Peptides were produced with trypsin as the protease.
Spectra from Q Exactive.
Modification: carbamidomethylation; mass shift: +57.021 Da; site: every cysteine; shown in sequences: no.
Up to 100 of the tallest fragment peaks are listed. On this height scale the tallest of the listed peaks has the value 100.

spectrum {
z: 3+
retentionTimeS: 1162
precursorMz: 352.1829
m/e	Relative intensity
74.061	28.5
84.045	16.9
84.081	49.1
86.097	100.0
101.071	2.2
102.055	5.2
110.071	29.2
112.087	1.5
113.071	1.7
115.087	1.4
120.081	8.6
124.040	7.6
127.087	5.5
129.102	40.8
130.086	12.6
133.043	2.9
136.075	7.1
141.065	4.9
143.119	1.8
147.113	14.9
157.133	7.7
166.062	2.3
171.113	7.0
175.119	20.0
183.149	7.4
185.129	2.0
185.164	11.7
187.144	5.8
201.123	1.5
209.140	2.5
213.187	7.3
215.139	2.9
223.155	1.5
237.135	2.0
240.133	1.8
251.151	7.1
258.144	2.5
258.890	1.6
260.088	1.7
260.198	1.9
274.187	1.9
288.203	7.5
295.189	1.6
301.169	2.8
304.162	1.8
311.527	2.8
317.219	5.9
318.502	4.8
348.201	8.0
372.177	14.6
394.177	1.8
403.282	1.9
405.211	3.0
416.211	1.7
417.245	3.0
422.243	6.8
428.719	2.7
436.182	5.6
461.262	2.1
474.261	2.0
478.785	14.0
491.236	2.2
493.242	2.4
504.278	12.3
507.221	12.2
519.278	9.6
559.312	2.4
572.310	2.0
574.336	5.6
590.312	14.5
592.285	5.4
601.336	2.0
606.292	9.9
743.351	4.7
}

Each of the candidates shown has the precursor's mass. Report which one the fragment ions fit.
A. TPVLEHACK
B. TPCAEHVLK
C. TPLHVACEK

Answer: C
The matched b and y ions number 3 for A, 4 for B and 8 for C.

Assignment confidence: 99%
Peaks accounted for: 74.061 y1++; 84.045 imm. E-H2O; 84.081 imm. K-NH3; 86.097 imm. L/I; 102.055 imm. E; 110.071 imm. H; 129.102 y1-H2O; 130.086 y1-NH3; 133.043 imm. C(cam); 147.113 y1; 171.113 a2; 258.144 y2-H2O; 318.502 y8+++; 348.201 PLH internal; 372.177 y6++; 428.719 y7++; 436.182 y3; 507.221 y4; 601.336 b6-H2O; 606.292 y5; 743.351 y6